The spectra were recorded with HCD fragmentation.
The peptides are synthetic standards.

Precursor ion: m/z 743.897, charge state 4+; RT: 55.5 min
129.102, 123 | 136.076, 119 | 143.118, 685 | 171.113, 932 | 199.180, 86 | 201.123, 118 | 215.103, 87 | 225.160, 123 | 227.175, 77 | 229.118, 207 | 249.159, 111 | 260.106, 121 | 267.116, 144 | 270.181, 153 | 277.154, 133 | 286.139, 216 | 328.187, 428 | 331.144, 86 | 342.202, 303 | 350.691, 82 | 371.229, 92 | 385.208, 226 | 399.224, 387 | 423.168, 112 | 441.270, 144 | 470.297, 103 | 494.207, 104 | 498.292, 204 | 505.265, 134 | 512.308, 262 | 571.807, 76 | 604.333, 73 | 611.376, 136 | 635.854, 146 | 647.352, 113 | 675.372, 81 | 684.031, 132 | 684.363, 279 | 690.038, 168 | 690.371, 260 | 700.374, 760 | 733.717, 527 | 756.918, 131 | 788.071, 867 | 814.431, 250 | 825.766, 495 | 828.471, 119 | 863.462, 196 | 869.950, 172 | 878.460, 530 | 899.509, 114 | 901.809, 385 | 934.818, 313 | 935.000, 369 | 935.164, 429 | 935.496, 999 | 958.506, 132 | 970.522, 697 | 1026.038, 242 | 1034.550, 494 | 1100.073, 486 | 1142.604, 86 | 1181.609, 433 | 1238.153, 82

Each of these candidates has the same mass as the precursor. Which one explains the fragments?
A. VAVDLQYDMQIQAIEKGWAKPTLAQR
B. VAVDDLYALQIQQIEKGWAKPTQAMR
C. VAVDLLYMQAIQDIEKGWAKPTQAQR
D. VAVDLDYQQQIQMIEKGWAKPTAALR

Answer: C (VAVDLLYMQAIQDIEKGWAKPTQAQR). b and y ions matched to peaks: 11 for A, 8 for B, 30 for C and 11 for D.

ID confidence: 0.99
Assigned peaks: 700.374 = y6; 350.691 = y6++; 828.471 = y7; 899.509 = y8; 1142.604 = y10; 571.807 = y10++; 635.854 = y11++; 756.918 = y13++; 814.431 = y14++; 878.460 = y15++; 935.000 = y16++; 970.522 = y17++; 647.352 = y17+++; 1034.550 = y18++; 690.038 = y18+++; 1100.073 = y19++; 733.717 = y19+++; 1181.609 = y20++; 788.071 = y20+++; 1238.153 = y21++; 825.766 = y21+++; 863.462 = y22+++; 901.809 = y23+++; 934.818 = y24+++; 958.506 = y25+++; 171.113 = b2; 270.181 = b3; 385.208 = b4; 498.292 = b5; 611.376 = b6; 869.950 = y15-NH3++; 1026.038 = y18-NH3++; 935.496 = b17-H2O++; 143.118 = a2; 470.297 = a5; 199.180 = internal-LL-CO; 201.123 = internal-DL-CO; 215.103 = internal-VD; 227.175 = internal-LL; 229.118 = internal-DL; 249.159 = internal-LY-CO; 260.106 = internal-MQ; 277.154 = internal-LY; 286.139 = internal-AVD; 328.187 = internal-VDL; 331.144 = internal-MQA; 342.202 = internal-DLL; 371.229 = internal-IEK; 399.224 = internal-AVDL; 423.168 = internal-YMQ; 441.270 = internal-VDLL; 494.207 = internal-YMQA; 505.265 = internal-DLLY; 136.076 = imm Y; 690.371 = y18+++ iso1